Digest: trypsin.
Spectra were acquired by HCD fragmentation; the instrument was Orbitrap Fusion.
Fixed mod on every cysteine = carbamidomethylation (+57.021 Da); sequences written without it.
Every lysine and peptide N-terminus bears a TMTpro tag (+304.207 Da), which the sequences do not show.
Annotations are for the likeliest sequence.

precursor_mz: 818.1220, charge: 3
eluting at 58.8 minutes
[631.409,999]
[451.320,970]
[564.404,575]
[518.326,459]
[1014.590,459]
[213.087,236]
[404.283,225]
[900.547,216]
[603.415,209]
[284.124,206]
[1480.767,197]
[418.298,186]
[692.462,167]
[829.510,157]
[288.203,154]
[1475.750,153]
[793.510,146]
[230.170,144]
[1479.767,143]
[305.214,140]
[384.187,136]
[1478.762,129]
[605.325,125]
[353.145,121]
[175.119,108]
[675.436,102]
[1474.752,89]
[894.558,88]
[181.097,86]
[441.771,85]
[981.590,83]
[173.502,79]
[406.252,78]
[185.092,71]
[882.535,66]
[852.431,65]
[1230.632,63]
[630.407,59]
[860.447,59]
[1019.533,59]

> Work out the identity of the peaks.
185.092 is int(PD-CO) | 213.087 is int(PD) | 284.124 is int(PDA) | 305.214 is tag ion | 384.187 is int(PTAN) | 404.283 is b1 | 451.320 is y1 | 518.326 is b2 | 564.404 is y2 | 603.415 is a3 | 631.409 is b3 | 675.436 is y3-NH3 | 692.462 is y3 | 793.510 is y4 | 829.510 is b5 | 882.535 is b6-H2O | 894.558 is y5 | 900.547 is b6 | 981.590 is y6 | 1014.590 is b7

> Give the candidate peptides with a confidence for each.
VNLPTANPDASSSTTQIK
Estimated confidence: very high, 99%
Other candidates: none close

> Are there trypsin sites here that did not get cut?
Missed cleavages: none.

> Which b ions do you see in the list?
b1, b2, b3, b5, b6 and b7.